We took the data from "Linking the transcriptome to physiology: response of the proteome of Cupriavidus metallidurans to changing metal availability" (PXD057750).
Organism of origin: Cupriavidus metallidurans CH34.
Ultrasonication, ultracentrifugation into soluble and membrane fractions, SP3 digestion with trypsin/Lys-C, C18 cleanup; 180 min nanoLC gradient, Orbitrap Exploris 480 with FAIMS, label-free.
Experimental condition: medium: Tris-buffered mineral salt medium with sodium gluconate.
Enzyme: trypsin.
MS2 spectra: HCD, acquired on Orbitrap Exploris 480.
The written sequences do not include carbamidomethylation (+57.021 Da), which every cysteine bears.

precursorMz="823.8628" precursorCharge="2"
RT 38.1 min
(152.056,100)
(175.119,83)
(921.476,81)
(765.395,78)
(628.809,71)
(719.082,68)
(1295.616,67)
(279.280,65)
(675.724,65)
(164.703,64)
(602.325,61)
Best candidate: M[Oxidation]GM[Oxidation]TGTDGVYIQGER
P(correct): 0.90
Elemental formula: C66H107N19O26S2 | Intensity explained: 46% | Cleavages seen: 5 of 14 | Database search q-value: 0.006 | Protein: Cyanophycin synthetase (cphA1, Q1LQI7) | Position in protein: 499-513 | Precursor neutral mass: 1645.711 Da | Stretches of unproven order: M1-M3, T4-D7, G8-V9, I11-E14
Fragment assignments:
- 175.119: y1 +R
- 602.325: y5
- 765.395: y6 +Y
- 921.476: y8 +GV
- 1295.616: y12